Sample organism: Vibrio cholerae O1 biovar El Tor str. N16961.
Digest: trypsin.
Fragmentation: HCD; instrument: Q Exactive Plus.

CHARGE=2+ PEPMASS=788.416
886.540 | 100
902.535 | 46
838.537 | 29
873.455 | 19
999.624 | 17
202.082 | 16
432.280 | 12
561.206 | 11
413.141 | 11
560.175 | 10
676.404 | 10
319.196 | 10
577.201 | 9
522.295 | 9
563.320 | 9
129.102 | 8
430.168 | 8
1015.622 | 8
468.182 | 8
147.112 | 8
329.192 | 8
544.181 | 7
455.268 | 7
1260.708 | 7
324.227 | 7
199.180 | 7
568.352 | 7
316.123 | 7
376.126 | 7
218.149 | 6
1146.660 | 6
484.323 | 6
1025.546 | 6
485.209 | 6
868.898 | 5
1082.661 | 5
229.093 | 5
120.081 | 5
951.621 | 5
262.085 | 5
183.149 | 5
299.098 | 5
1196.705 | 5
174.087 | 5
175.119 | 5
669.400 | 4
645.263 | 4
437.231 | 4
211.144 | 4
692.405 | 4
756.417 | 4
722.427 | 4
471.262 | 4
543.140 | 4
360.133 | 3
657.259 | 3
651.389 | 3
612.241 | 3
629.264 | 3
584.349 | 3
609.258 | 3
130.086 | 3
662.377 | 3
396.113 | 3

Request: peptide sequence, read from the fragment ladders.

The neutral mass calculated from the precursor m/z 788.416 and charge 2+ is 1574.817 Da.

y series, C-terminal residue first, counted from water plus a proton (19.018):
y1 147.112: +128.094 = K
y2 218.149: +71.037 = A
y3 319.196: +101.047 = T
y4 432.280: +113.084 = L/I
y5 563.320: +131.040 = M
y6 676.404: +113.084 = L/I
y8 886.540: +210.136 = a gap that fits L/I + P (order open)
y9 999.624: +113.084 = L/I
y10 1146.660: +147.036 = M(+15.99)
y11 1260.708: +114.048 = N
Mass difference, last y ion to MH+: 315.12 = a gap that fits E + W (order open)

b series (read from the N-terminus; start 1.007, a proton):
b2 202.082: +201.075 = a gap that fits N + S (order open)
b3 316.123: +114.041 = N
b4 430.168: +114.045 = N
b5 577.201: +147.033 = M(+15.99)

What the steps support is [201.075 Da]NNM(ox)L[210.136 Da]LMLTAK; they leave the rest open. L is written for L/I.

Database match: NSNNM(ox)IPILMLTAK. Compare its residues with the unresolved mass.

NS accounts for the 201.075 gap (calc. 201.075).
PI accounts for the 210.136 gap (calc. 210.137).
Whole peptide: calculated 1574.816 Da, measured 1574.817.

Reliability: secure, 99%
Peak annotations: 147.112 -> y1 | 218.149 -> y2 | 319.196 -> y3 | 432.280 -> y4 | 563.320 -> y5 | 676.404 -> y6 | 886.540 -> y8 | 999.624 -> y9 | 1146.660 -> y10 | 1260.708 -> y11 | 202.082 -> b2 | 316.123 -> b3 | 430.168 -> b4 | 577.201 -> b5 | 129.102 -> y1-H2O | 130.086 -> y1-NH3 | 1082.661 -> y10-CH4SO | 1196.705 -> y11-CH4SO | 299.098 -> b3-NH3 | 413.141 -> b4-NH3 | 560.175 -> b5-NH3 | 174.087 -> a2 | 756.417 -> precursor-CH4SO²⁺ | 183.149 -> IP-CO internal | 211.144 -> IP internal | 229.093 -> NN internal | 262.085 -> NM(ox) internal | 324.227 -> IPI internal | 376.126 -> NNM(ox) internal | 455.268 -> PILM internal | 471.262 -> M(ox)IPI internal | 568.352 -> PILML internal | 669.400 -> PILMLT internal